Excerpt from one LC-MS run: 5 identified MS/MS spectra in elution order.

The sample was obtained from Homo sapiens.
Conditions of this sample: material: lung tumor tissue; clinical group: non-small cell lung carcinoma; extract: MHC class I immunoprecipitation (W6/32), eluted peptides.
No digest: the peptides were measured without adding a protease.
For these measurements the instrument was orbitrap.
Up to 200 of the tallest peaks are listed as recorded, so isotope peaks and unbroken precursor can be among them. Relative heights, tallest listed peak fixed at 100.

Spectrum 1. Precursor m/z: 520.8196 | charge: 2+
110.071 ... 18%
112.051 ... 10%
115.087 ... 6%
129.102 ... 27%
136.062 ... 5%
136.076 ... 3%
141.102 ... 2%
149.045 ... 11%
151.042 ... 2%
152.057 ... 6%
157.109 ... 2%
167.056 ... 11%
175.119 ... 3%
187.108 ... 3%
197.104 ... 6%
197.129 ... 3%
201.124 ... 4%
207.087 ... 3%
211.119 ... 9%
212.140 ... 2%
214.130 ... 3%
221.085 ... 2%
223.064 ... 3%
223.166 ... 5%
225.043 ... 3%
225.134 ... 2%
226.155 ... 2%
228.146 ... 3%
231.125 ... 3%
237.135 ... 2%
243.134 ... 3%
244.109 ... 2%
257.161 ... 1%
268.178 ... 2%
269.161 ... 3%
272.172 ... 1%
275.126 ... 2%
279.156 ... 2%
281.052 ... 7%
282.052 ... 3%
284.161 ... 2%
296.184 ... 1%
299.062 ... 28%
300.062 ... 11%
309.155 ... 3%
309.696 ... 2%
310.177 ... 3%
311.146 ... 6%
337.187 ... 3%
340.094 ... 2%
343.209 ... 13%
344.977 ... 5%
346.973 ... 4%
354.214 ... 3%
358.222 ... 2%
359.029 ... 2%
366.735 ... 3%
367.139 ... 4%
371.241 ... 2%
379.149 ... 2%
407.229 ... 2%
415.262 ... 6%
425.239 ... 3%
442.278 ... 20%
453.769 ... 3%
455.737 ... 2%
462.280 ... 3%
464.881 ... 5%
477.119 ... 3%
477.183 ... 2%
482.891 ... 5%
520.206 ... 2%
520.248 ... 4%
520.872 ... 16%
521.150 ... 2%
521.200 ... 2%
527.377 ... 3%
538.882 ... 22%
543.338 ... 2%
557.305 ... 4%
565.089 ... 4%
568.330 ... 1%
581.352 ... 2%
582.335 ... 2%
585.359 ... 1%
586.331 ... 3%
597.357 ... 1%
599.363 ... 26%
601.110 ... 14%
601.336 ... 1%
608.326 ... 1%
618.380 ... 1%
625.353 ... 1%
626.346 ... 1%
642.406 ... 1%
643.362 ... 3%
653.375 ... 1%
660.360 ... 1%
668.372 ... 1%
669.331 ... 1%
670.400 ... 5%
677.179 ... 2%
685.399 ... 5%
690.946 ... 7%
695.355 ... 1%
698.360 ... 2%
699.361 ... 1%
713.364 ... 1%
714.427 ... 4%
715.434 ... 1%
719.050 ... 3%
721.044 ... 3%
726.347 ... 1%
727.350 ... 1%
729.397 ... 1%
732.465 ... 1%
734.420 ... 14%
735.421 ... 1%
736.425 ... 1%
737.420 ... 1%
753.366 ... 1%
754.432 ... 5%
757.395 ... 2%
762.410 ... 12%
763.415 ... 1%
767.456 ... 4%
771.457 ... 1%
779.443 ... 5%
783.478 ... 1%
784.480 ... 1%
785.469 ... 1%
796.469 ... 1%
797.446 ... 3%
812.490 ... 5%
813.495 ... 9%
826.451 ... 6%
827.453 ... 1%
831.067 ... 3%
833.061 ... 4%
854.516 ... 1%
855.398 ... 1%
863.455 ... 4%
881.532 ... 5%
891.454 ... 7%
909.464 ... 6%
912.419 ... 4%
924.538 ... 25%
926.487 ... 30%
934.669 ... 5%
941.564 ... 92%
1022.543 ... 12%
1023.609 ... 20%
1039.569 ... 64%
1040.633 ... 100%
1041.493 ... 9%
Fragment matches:
mz,ion
371.24,y3
442.28,y4
557.31,y5
279.16,y5++
685.40,y6
813.50,y7
228.15,b2
599.36,b5
670.40,b6
767.46,b7
462.28,b8++
257.16,y2-NH3
354.21,y3-NH3
668.37,y6-NH3
796.47,y7-NH3
211.12,b2-NH3
581.35,b5-H2O
582.34,b5-NH3
653.38,b6-NH3
453.77,b8-NH3++
642.41,a6
1040.63,prec
Matches:
* ARKKDAPRV	fairly high
Cleavages seen: 7 of 8; Neutral mass: 1039.625 Da

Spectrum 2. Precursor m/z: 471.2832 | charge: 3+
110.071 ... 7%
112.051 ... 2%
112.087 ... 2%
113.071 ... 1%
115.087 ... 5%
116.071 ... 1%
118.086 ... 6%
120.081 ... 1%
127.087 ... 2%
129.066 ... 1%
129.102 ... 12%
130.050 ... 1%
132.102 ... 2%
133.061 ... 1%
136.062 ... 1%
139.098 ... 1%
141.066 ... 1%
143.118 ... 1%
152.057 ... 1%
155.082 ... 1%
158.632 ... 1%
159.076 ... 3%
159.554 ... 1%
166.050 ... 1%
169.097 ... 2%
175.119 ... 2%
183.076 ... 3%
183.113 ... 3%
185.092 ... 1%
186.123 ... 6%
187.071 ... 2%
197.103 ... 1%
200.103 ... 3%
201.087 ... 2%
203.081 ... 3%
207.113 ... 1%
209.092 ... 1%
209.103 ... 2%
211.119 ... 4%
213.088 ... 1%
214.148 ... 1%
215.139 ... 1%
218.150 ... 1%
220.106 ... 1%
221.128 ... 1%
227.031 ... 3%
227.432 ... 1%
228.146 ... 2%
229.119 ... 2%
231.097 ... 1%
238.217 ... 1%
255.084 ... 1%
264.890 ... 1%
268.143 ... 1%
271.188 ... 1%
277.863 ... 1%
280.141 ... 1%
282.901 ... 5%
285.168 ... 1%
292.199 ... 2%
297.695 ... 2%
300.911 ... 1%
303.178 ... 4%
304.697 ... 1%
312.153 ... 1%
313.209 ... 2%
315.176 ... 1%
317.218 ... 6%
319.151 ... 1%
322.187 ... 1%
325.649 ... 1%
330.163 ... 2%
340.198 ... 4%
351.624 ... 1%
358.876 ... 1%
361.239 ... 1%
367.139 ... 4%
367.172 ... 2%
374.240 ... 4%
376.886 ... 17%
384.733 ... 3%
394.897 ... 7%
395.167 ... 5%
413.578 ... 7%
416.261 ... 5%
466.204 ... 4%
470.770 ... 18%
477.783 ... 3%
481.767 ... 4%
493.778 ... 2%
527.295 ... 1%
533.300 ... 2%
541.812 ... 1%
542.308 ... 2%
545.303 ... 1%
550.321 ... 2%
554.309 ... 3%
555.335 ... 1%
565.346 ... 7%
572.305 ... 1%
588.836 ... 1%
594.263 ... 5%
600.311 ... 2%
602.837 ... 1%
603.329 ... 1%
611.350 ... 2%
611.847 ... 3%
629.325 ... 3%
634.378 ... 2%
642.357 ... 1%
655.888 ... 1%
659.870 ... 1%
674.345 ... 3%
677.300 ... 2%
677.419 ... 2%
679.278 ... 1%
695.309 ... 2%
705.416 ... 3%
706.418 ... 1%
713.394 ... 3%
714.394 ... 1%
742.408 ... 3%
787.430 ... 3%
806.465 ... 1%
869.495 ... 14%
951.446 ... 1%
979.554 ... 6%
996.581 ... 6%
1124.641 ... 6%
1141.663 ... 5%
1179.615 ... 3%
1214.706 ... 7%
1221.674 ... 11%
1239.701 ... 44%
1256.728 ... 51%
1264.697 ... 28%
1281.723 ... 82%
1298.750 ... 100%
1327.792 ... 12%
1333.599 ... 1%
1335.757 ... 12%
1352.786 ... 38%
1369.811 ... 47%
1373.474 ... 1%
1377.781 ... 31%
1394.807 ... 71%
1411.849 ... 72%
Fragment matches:
mz,ion
132.10,y1
416.26,y3
545.30,y4
674.35,y5
787.43,y6
550.32,y8++
313.21,b2
996.58,b7
1124.64,b8
527.30,y4-H2O
541.81,y8-NH3++
304.70,b4-NH3++
361.24,b5-NH3++
979.55,b7-NH3
554.31,b8-NH3++
706.42,prec++
112.09,R-NH3 immonium
Matches:
* RRRRLEEQRL	fairly high
Cleavages seen: 7 of 9; Neutral mass: 1410.828 Da

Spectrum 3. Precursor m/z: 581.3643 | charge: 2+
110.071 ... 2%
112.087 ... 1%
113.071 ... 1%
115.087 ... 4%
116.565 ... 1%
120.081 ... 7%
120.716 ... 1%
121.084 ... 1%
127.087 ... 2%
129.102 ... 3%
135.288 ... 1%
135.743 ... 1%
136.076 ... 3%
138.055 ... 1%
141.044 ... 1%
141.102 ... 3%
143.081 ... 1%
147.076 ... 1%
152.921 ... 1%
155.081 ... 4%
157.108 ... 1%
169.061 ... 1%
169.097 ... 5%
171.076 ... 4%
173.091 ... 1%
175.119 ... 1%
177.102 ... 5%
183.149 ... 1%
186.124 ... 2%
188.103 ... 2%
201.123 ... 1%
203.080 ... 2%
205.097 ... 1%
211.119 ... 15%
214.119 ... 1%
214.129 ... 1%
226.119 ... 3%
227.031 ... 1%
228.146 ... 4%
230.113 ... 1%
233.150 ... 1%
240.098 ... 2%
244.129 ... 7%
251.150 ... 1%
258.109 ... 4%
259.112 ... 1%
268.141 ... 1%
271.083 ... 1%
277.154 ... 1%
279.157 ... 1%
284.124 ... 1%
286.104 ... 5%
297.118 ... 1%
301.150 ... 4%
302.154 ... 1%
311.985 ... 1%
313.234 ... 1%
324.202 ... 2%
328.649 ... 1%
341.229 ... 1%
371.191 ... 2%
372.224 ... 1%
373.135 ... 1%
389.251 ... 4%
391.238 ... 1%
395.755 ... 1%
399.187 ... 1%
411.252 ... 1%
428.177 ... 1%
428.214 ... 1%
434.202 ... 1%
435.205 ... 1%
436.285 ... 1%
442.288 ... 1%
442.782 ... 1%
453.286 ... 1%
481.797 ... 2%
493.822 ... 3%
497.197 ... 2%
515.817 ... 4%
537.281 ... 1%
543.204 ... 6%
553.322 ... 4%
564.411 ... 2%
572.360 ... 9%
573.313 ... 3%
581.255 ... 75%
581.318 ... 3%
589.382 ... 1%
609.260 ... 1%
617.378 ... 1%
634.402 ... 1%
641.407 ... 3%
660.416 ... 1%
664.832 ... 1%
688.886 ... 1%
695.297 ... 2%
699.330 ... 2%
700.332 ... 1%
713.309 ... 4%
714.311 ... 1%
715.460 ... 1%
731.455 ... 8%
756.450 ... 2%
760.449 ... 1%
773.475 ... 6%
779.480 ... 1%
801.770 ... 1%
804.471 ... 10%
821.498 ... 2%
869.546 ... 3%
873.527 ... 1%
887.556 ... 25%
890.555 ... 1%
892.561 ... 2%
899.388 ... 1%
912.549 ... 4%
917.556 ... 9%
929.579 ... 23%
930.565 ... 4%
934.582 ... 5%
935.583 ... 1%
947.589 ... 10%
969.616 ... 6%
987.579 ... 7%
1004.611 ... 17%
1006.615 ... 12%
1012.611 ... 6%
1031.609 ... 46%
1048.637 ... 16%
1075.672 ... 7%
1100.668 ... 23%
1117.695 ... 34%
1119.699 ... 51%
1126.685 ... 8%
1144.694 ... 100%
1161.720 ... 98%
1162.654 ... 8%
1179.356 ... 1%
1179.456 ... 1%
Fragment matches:
mz,ion
233.15,y2
389.25,y3
821.50,y6
411.25,y6++
934.58,y7
228.15,b2
341.23,b3
617.38,b5
773.48,b6
929.58,b7
515.82,b8++
372.22,y3-NH3
641.41,y5-NH3
804.47,y6-NH3
917.56,y7-NH3
211.12,b2-NH3
324.20,b3-NH3
756.45,b6-NH3
912.55,b7-NH3
1012.61,b8-H2O
313.23,a3
589.38,a5
572.36,prec-H2O++
1161.72,prec
112.09,R-NH3 immonium
136.08,Y immonium
935.58,y7 isotope
Matches:
* ARIYIRRTL	high
Cleavages seen: 6 of 8; Neutral mass: 1160.714 Da

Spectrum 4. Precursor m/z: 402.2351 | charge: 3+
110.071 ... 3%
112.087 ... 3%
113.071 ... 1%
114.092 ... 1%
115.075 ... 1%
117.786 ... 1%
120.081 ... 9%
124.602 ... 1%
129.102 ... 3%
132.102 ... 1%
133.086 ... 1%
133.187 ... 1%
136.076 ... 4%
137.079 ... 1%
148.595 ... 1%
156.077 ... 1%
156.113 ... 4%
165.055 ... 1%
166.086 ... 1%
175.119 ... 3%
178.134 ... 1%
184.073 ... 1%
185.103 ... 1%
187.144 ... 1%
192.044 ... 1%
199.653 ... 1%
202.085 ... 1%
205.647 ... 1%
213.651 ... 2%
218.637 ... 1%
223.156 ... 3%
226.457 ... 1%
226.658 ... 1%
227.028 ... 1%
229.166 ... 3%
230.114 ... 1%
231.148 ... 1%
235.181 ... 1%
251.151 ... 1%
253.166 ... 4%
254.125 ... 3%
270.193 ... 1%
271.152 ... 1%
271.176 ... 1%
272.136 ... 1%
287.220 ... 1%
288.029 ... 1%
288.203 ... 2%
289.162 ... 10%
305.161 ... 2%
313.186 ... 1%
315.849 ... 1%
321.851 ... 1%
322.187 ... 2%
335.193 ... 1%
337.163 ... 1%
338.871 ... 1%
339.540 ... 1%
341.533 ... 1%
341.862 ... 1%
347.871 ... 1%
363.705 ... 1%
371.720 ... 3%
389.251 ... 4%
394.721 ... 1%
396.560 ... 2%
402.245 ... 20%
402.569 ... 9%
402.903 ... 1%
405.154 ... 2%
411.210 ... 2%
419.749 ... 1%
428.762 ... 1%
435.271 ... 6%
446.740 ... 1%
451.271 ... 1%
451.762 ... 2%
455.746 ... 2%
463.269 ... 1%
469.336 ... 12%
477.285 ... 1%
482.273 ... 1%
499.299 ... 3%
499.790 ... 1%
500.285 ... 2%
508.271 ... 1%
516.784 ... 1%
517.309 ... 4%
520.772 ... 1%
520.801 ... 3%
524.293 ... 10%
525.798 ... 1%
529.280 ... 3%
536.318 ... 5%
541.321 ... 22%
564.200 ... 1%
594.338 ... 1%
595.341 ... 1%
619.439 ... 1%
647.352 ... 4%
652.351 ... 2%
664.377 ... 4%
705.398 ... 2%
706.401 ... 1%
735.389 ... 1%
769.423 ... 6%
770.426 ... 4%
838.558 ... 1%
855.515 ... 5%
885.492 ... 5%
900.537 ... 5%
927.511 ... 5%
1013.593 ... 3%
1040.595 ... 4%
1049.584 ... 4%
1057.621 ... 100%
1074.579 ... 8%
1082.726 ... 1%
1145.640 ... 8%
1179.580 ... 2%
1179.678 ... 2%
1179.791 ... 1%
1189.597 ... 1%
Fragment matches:
mz,ion
166.09,y1
322.19,y2
435.27,y3
536.32,y4
664.38,y5
270.19,b2
213.65,b3++
541.32,b4
335.19,b5++
305.16,y2-NH3
647.35,y5-NH3
1074.58,y8-NH3
253.17,b2-NH3
524.29,b4-NH3
652.35,b5-NH3
396.56,prec-NH3+++
499.30,int(QTIR)
112.09,R-NH3 immonium
120.08,F immonium
Matches:
* LRRDQTIRF	high
Cleavages seen: 7 of 8; Neutral mass: 1203.683 Da

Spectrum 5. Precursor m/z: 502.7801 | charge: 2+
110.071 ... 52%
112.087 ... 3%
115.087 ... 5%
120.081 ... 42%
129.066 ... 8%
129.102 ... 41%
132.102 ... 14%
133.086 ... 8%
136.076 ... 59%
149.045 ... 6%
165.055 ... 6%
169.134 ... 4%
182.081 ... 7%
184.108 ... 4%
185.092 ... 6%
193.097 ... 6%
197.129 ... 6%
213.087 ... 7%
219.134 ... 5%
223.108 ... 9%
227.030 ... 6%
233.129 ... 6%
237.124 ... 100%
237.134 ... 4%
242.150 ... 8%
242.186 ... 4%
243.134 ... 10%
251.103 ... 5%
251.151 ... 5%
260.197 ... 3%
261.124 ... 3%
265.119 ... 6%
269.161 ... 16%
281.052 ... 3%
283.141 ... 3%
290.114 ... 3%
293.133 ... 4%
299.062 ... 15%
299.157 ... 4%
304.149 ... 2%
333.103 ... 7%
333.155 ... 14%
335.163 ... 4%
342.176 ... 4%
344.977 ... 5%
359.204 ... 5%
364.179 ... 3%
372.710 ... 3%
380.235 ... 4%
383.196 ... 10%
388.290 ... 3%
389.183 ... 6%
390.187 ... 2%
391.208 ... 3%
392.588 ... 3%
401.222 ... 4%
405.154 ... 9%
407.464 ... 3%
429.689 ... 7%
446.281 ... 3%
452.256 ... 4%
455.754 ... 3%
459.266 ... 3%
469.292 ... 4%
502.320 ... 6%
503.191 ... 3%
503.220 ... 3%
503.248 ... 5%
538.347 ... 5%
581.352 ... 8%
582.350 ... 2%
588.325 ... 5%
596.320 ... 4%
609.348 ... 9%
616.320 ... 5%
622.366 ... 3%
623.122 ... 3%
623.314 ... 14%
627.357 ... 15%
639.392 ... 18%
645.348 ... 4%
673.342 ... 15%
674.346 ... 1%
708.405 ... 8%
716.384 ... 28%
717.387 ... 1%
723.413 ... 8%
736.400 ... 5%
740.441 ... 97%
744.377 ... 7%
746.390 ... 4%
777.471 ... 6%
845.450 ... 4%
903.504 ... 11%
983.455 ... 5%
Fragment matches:
mz,ion
132.10,y1
269.16,y2
538.35,y4
639.39,y5
740.44,y6
903.50,y7
452.26,y7++
265.12,b2
623.31,b5
736.40,b6
251.15,y2-H2O
622.37,y5-NH3
723.41,y6-NH3
237.12,a2
708.41,a6
359.20,int(TTR)
110.07,H immonium
112.09,R-NH3 immonium
136.08,Y immonium
Matches:
* TYTTRIHL	high
Cleavages seen: 7 of 7; Neutral mass: 1003.546 Da